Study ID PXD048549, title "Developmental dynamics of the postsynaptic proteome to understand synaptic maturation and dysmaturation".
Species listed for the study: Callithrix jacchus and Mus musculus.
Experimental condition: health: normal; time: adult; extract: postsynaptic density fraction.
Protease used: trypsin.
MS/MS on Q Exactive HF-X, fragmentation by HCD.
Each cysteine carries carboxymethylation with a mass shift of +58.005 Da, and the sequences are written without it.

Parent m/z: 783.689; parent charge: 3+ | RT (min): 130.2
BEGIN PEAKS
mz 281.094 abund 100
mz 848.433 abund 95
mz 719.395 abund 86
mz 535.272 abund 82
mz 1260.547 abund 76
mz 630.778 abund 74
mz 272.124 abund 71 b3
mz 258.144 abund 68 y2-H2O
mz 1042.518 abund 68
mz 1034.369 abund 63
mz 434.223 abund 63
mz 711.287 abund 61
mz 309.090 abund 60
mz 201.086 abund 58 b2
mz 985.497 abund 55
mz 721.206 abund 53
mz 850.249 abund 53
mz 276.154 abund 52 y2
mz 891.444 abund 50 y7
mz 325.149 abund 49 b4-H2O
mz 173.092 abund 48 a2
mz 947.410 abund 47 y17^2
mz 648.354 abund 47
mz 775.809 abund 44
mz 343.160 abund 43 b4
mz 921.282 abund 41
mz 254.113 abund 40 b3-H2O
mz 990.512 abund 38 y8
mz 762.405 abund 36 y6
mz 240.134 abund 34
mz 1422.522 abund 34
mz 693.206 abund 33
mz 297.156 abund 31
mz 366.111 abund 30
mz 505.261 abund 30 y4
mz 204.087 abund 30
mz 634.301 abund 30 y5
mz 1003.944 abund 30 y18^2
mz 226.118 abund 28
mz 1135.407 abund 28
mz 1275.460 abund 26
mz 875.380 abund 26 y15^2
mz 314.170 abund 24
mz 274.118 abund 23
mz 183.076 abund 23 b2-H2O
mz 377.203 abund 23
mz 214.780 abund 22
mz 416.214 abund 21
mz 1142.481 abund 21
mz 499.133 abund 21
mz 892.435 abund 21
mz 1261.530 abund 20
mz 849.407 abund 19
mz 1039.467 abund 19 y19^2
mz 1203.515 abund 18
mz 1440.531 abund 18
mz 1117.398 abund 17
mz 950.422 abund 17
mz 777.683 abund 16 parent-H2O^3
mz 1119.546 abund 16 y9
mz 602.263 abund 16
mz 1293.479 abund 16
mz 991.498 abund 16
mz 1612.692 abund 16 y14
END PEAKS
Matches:
1. EAAALGSHGSCSTEVEKETQEK 99%
Modifications: only the fixed ones
Formula: C94H153N27O41S
Calculated mass: 2348.0438 Da
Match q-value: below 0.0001
Precursor neutral mass: 2348.045 Da
Residues the ladder does not order: E1-A2, G6-S7, G9-T13, T19-Q20, E21-K22